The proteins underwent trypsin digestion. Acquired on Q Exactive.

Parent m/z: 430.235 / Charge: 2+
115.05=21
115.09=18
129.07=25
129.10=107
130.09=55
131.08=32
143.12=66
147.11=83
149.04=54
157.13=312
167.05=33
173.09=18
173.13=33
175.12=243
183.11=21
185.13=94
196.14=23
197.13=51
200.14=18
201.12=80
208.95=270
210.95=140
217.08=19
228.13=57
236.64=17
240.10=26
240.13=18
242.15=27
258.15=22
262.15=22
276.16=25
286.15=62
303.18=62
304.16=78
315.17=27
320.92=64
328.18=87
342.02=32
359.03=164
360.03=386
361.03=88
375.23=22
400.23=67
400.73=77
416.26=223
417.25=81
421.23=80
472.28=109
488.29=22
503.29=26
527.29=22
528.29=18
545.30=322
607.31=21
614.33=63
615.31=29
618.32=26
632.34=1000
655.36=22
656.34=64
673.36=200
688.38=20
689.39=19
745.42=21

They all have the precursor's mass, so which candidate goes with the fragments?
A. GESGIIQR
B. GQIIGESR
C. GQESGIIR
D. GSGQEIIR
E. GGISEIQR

Select E (GGISEIQR).

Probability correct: 99%
Annotation: 175.12 y1+ | 303.18 y2+ | 416.26 y3+ | 545.30 y4+ | 632.34 y5+ | 745.42 y6+ | 115.05 b2+ | 228.13 b3+ | 315.17 b4+ | 286.15 y2-NH3+ | 527.29 y4-H2O+ | 614.33 y5-H2O+ | 615.31 y5-NH3+ | 200.14 a3+ | 421.23 parent-H2O++ | 240.13 internal GIS-H2O | 258.15 internal GIS